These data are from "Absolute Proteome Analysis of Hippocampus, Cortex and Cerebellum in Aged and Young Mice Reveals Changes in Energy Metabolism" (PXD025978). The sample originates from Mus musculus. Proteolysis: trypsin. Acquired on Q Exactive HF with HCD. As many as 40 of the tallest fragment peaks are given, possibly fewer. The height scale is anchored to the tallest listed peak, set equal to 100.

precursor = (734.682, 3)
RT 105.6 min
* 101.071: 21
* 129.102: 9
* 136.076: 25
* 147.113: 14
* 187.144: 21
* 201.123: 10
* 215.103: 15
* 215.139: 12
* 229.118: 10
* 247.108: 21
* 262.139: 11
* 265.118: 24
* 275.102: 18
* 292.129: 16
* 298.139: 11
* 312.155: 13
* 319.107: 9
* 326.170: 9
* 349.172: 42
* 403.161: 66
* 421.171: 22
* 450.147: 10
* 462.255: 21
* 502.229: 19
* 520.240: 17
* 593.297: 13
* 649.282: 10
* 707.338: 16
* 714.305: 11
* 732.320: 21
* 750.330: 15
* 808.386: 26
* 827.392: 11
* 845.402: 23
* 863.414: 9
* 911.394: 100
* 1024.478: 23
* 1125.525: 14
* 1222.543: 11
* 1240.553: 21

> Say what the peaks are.
imm(Q) at 101.071; y1-H2O at 129.102; imm(Y) at 136.076; y1 at 147.113; int. TI-CO at 187.144; int. LS at 201.123; int. VD at 215.103; int. TI at 215.139; int. VE at 229.118; y2 at 262.139; a2 at 265.118; b2-H2O at 275.102; int. YQ at 292.129; int. CTN at 319.107; y3 at 349.172; b3-H2O at 403.161; b3 at 421.171; int. CTNM at 450.147; y4 at 462.255; b4-H2O at 502.229; b4 at 520.240; y5 at 593.297; b5 at 649.282; y6 at 707.338; b6-H2O at 732.320; b6 at 750.330; y7 at 808.386; b7-H2O at 845.402; b7 at 863.414; y8 at 911.394; y9 at 1024.478; y10 at 1125.525; y11-H2O at 1222.543; y11 at 1240.553

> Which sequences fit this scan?
EYQVETIVDTLCTNMLSDK
Assignment confidence: 99%

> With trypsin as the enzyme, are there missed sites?
Zero missed sites.

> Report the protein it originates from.
Cullin-associated NEDD8-dissociated protein 1 (Cand1, Q6ZQ38), residues 81 to 99.